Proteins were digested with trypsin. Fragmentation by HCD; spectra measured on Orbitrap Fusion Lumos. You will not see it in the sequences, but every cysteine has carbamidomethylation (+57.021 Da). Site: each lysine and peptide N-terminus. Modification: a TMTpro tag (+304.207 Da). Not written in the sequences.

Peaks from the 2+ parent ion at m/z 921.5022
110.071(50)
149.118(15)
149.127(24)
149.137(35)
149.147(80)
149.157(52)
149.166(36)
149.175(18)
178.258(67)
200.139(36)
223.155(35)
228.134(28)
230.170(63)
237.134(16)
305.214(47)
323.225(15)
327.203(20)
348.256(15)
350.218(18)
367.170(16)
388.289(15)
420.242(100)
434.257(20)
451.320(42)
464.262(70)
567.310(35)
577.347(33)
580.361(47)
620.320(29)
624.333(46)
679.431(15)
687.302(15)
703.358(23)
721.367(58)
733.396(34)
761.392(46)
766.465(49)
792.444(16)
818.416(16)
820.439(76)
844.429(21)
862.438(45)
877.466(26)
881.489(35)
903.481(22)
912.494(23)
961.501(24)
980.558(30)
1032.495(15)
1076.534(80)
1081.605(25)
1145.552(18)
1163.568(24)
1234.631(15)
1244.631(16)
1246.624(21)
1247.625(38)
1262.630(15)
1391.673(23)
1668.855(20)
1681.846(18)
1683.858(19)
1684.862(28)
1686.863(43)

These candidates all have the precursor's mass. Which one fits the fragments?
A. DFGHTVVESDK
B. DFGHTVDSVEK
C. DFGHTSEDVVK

DFGHTVDSVEK, candidate B. Ion types: b and y; matched: 11 for A, 17 for B and 9 for C.

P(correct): 99%
Fragment ions: H immonium at 110.071, tag ion at 305.214, b1 at 420.242, y1 at 451.320, b2 at 567.310, y2 at 580.361, b3 at 624.333, y3 at 679.431, a4 at 733.396, b4 at 761.392, y4 at 766.465, b5-H2O at 844.429, b5 at 862.438, y5 at 881.489, prec-H2O++ at 912.494, b6 at 961.501, y6 at 980.558, b7 at 1076.534, y7 at 1081.605, b8-H2O at 1145.552, b8 at 1163.568, b9-H2O at 1244.631, b9 at 1262.630, b10 at 1391.673